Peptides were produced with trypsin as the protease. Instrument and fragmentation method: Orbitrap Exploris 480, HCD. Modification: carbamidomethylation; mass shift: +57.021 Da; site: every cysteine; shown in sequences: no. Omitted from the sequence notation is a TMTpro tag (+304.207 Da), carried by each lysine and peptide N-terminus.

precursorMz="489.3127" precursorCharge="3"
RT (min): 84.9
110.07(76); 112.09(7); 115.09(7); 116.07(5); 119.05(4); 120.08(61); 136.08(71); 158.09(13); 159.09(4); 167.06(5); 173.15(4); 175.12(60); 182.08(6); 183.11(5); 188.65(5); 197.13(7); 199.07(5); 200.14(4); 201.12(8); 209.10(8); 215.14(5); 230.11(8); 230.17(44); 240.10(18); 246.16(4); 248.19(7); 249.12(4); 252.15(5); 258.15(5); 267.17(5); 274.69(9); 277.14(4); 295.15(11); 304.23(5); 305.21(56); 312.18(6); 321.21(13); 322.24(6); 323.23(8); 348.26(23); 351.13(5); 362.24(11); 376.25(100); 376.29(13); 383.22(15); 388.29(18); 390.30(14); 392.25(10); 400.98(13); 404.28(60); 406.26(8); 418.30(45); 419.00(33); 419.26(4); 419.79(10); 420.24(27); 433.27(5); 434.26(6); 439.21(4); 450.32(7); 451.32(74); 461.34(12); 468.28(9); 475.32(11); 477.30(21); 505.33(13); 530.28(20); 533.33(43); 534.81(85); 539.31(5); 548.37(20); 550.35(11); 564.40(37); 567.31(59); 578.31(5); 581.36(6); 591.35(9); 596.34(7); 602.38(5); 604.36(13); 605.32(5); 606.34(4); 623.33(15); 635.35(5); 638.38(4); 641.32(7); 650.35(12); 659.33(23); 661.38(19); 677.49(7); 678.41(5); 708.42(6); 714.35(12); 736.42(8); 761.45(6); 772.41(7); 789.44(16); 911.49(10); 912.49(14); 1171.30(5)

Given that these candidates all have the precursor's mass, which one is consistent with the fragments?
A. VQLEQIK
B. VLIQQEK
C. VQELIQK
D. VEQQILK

VEQQILK, choice D.

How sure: 98%
Labelled peaks:
  451.32 y1+
  564.40 y2+
  677.49 y3+
  404.28 b1+
  533.33 b2+
  661.38 b3+
  789.44 b4+
  772.41 b4-NH3+
  376.29 a1+
  505.33 a2+
  761.45 a4+
  305.21 tag ion